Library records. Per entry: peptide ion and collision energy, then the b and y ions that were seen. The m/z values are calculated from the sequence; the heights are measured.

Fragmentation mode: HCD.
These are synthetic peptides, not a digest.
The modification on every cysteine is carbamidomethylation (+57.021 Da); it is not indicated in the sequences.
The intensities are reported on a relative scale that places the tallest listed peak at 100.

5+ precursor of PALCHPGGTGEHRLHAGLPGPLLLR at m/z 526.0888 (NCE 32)
  (169.097 19) (b2)
  (175.119 14) (y1)
  (282.181 7) (b3)
  (288.203 9) (y2)
  (306.216 49) (y5 2+)
  (334.726 1) (y6 2+)
  (367.176 2) (b7 2+)
  (383.253 85) (y7 2+)
  (401.287 33) (y3)
  (442.212 6) (b4)
  (457.551 2) (b13 3+)
  (495.246 1) (b14 3+)
  (514.371 30) (y4)
  (539.243 3) (b11 2+)
  (540.932 21) (b15 3+)
  (560.334 1) (y15 3+)
  (564.611 12) (b16 3+)
  (579.271 23) (b5)
  (583.618 100) (b17 3+)
  (611.424 51) (y5)
  (621.313 26) (b18 3+)
  (668.445 70) (y6)
  (672.671 13) (b20 3+)
  (683.389 2) (y20 3+)
  (685.823 5) (b13 2+)
  (742.365 3) (b14 2+)
  (765.498 56) (y7)
  (810.894 3) (b15 2+)
  (874.924 15) (b17 2+)
  (931.466 7) (b18 2+)
  (1077.478 2) (b11)

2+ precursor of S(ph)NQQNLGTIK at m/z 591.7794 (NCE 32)
  (147.113 38) (y1)
  (260.197 22) (y2)
  (282.049 3) (b2)
  (361.245 15) (y3)
  (410.107 3) (b3)
  (418.266 61) (y4)
  (451.259 5) (y8 2+)
  (531.350 33) (y5)
  (645.393 59) (y6)
  (773.452 100) (y7)
  (901.510 15) (y8)
  (1015.553 4) (y9)

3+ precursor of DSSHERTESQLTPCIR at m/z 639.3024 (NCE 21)
  (175.119 6) (y1)
  (203.066 2) (b2)
  (273.147 15) (y4 2+)
  (323.671 9) (y5 2+)
  (356.654 2) (b6 2+)
  (407.178 2) (b7 2+)
  (427.157 8) (b4)
  (444.242 4) (y7 2+)
  (471.699 17) (b8 2+)
  (487.758 6) (y8 2+)
  (515.215 11) (b9 2+)
  (545.286 87) (y4)
  (556.200 4) (b5)
  (579.245 74) (b10 2+)
  (635.787 100) (b11 2+)
  (646.334 57) (y5)
  (680.854 11) (y11 2+)
  (686.310 92) (b12 2+)
  (745.375 30) (y12 2+)
  (759.418 28) (y6)
  (813.904 9) (y13 2+)
  (857.420 9) (y14 2+)
  (887.477 4) (y7)
  (942.391 4) (b8)
  (974.509 6) (y8)
  (1029.423 4) (b9)
  (1157.482 4) (b10)
  (1270.566 2) (b11)
  (1371.614 4) (b12)

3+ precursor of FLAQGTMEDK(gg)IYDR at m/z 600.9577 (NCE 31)
  (175.119 36) (y1)
  (261.160 100) (b2)
  (290.146 27) (y2)
  (332.197 18) (b3)
  (404.719 6) (y5 2+)
  (453.209 94) (y3)
  (460.255 5) (b4)
  (462.233 5) (y6 2+)
  (566.293 61) (y4)
  (592.274 20) (y8 2+)
  (642.798 12) (y9 2+)
  (671.309 31) (y10 2+)
  (735.338 11) (y11 2+)
  (770.857 67) (y12 2+)
  (808.431 29) (y5)
  (827.399 8) (y13 2+)
  (923.458 48) (y6)
  (1052.501 56) (y7)
  (1183.541 29) (y8)
  (1284.589 13) (y9)
  (1341.610 41) (y10)

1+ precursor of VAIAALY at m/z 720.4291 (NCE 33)
  (171.113 27) (b2)
  (182.081 14) (y1)
  (284.197 67) (b3)
  (295.165 23) (y2)
  (355.234 88) (b4)
  (366.202 3) (y3)
  (426.271 100) (b5)
  (437.239 3) (y4)
  (539.355 9) (b6)

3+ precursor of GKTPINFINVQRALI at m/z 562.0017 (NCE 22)
  (132.102 29) (y1)
  (186.124 17) (b2)
  (245.186 9) (y2)
  (287.171 5) (b3)
  (300.695 3) (y5 2+)
  (306.179 4) (b6 2+)
  (350.229 8) (y6 2+)
  (379.713 34) (b7 2+)
  (407.251 10) (y7 2+)
  (436.255 27) (b8 2+)
  (463.793 6) (y8 2+)
  (472.324 13) (y4)
  (493.277 14) (b9 2+)
  (497.308 5) (b5)
  (537.327 3) (y9 2+)
  (542.811 12) (b10 2+)
  (594.348 4) (y10 2+)
  (600.383 49) (y5)
  (606.840 3) (b11 2+)
  (611.351 13) (b6)
  (684.891 9) (b12 2+)
  (699.451 29) (y6)
  (720.410 61) (b13 2+)
  (758.420 43) (b7)
  (776.952 73) (b14 2+)
  (813.494 100) (y7)
  (871.504 9) (b8)
  (926.578 6) (y8)
  (985.547 9) (b9)
  (1084.615 1) (b10)

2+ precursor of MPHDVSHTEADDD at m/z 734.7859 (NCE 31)
  (229.101 6) (b2)
  (249.072 17) (y2)
  (364.099 5) (y3)
  (366.159 11) (b3)
  (435.136 8) (y4)
  (453.200 6) (b8 2+)
  (481.186 4) (b4)
  (517.722 15) (b9 2+)
  (553.240 12) (b10 2+)
  (564.178 4) (y5)
  (580.255 5) (b5)
  (610.754 14) (b11 2+)
  (620.739 100) (y11 2+)
  (665.226 5) (y6)
  (668.267 8) (b12 2+)
  (669.266 25) (y12 2+)
  (802.285 7) (y7)
  (804.346 5) (b7)
  (889.317 6) (y8)
  (988.385 8) (y9)
  (1034.436 5) (b9)
  (1103.412 15) (y10)
  (1240.471 13) (y11)
  (1337.524 5) (y12)

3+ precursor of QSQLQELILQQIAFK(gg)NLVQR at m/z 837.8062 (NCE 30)
  (175.119 20) (y1)
  (216.098 16) (b2)
  (303.178 24) (y2)
  (344.156 15) (b3)
  (402.246 22) (y3)
  (436.259 6) (y6 2+)
  (457.241 13) (b4)
  (509.793 15) (y7 2+)
  (515.330 12) (y4)
  (545.312 17) (y8 2+)
  (601.854 4) (y9 2+)
  (629.373 33) (y5)
  (665.883 5) (y10 2+)
  (714.342 7) (b6)
  (729.912 13) (y11 2+)
  (786.454 33) (y12 2+)
  (827.426 15) (b7)
  (842.996 14) (y13 2+)
  (871.511 32) (y6)
  (899.539 11) (y14 2+)
  (940.510 16) (b8)
  (964.060 20) (y15 2+)
  (1018.579 51) (y7)
  (1028.089 12) (y16 2+)
  (1053.594 8) (b9)
  (1084.631 8) (y17 2+)
  (1089.616 100) (y8)
  (1202.700 34) (y9)
  (1330.759 23) (y10)
  (1458.818 17) (y11)
  (1571.902 11) (y12)

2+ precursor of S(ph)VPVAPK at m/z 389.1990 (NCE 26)
  (244.166 10) (y2)
  (256.166 100) (y5 2+)
  (267.074 2) (b2)
  (315.203 7) (y3)
  (414.271 3) (y4)
  (511.324 74) (y5)

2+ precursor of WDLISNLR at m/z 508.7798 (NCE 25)
  (175.119 6) (y1)
  (288.203 6) (y2)
  (302.114 77) (b2)
  (358.227 3) (y6 2+)
  (402.246 12) (y3)
  (415.198 38) (b3)
  (489.278 100) (y4)
  (528.282 5) (b4)
  (602.362 79) (y5)
  (715.446 94) (y6)
  (830.473 51) (y7)

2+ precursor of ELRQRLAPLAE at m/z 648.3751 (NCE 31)
  (148.060 4) (y1)
  (219.098 7) (y2)
  (342.201 3) (b5 2+)
  (398.743 1) (b6 2+)
  (399.235 4) (b3)
  (429.234 15) (y4)
  (434.262 6) (b7 2+)
  (500.271 3) (y5)
  (527.312 3) (y9 2+)
  (539.330 6) (b9 2+)
  (574.849 18) (b10 2+)
  (583.854 100) (y10 2+)
  (683.395 2) (b5)
  (769.457 2) (y7)
  (796.479 1) (b6)
  (867.516 2) (b7)
  (897.515 4) (y8)

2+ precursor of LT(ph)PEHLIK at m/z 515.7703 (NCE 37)
  (147.113 72) (y1)
  (255.674 1) (y4 2+)
  (260.197 30) (y2)
  (295.105 35) (b2)
  (329.633 2) (b5 2+)
  (368.721 38) (y6 2+)
  (373.281 22) (y3)
  (459.228 4) (y7 2+)
  (510.340 67) (y4)
  (639.382 38) (y5)
  (658.260 3) (b5)
  (736.435 100) (y6)